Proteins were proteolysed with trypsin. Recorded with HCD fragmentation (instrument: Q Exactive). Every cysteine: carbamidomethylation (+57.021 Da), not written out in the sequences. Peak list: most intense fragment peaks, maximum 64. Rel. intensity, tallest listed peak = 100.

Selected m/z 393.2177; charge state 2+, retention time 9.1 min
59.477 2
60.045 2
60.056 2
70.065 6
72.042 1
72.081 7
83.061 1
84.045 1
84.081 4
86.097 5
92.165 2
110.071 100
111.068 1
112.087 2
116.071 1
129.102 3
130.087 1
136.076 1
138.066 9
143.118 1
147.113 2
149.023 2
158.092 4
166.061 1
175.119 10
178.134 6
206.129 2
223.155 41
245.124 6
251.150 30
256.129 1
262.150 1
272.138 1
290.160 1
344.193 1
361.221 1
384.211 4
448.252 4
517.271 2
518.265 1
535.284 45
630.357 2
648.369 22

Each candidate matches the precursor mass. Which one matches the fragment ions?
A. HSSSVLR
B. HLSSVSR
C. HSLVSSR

B fits best.

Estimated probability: 0.99
Ions assigned: 60.05 [Imm-S]; 72.08 [Imm-V]; 86.10 [Imm-L/I]; 110.07 [Imm-H]; 112.09 [Imm-R-17]; 158.09 [y1-17]; 175.12 [y1]; 223.16 [a2]; 245.12 [y2-17]; 251.15 [b2]; 262.15 [y2]; 344.19 [y3-17]; 361.22 [y3]; 384.21 [parent-18^2]; 448.25 [y4]; 517.27 [y5-18]; 535.28 [y5]; 630.36 [y6-18]; 648.37 [y6]